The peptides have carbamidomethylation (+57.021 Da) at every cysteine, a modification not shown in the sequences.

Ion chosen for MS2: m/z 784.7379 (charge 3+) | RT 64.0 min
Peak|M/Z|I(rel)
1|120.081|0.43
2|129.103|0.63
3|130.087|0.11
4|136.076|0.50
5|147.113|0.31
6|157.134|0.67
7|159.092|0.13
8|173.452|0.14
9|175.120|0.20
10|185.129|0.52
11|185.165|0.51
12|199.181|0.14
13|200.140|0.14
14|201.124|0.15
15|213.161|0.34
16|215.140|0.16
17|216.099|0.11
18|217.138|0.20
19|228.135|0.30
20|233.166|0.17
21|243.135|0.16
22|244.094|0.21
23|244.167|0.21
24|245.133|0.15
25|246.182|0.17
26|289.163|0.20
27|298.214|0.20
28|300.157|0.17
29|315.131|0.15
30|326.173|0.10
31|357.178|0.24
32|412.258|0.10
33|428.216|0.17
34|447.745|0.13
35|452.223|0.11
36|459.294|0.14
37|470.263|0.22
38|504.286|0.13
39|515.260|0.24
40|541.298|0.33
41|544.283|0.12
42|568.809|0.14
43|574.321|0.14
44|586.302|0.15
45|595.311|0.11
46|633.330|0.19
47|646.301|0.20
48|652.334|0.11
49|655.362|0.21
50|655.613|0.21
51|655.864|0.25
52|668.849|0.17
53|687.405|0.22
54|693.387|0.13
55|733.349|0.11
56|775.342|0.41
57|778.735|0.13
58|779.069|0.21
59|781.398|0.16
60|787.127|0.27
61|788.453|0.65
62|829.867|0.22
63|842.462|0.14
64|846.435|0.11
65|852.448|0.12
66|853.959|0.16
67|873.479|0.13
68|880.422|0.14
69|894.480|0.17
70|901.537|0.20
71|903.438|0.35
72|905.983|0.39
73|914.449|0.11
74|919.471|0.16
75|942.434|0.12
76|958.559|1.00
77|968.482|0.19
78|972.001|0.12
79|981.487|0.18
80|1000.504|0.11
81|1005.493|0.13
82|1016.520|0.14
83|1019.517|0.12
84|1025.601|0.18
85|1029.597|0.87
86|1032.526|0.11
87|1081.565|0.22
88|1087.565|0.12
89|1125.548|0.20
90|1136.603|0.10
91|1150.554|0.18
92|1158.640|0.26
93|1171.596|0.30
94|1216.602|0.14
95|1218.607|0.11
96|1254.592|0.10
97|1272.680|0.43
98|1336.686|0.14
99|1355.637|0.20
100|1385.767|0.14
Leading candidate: RPQEAQALLEEAIKEMPENR (0.98)
Modified residues: none; Formula: C99H166N30O34S; Monoisotopic mass: 2351.1903 Da; Bonds covered: 12 of 19; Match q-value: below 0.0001; Residues whose order the peaks leave open: R1-A7, P17-E18
Peak assignments:
- 175.12: y1+
- 289.16: y2+
- 447.75: b8++
- 452.22: y7++
- 504.29: b9++
- 515.26: y4+
- 544.28: y9++
- 568.81: b10++
- 633.33: b11++
- 646.30: y5+
- 668.85: b12++
- 775.34: y6+
- 778.74: precursor-H2O+++
- 779.07: precursor-NH3+++
- 781.40: b7+
- 853.96: b15++
- 894.48: b8+
- 903.44: y7+
- 1016.52: y8+
- 1032.53: b18++
- 1087.57: y9+
- 1136.60: b10+
- 1216.60: y10+
- 1336.69: b12+
Likely interfering peptide: AILNEAGLTLDNVVK, 2+, precursor 785.45. Ions: y1+ 147.11, b2+ 185.13, y2+ 246.18, b3+ 298.21, b4+ 412.26, y4+ 459.29, b5+ 541.30, y5+ 574.32, y6+ 687.41, y7+ 788.45, y8+ 901.54, y9+ 958.56, y10+ 1029.60, y11+ 1158.64, y12+ 1272.68, y13+ 1385.77

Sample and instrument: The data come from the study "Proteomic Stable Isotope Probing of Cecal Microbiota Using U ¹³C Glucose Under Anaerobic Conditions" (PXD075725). Enzyme: trypsin. Data were collected with HCD fragmentation on Orbitrap Fusion Lumos.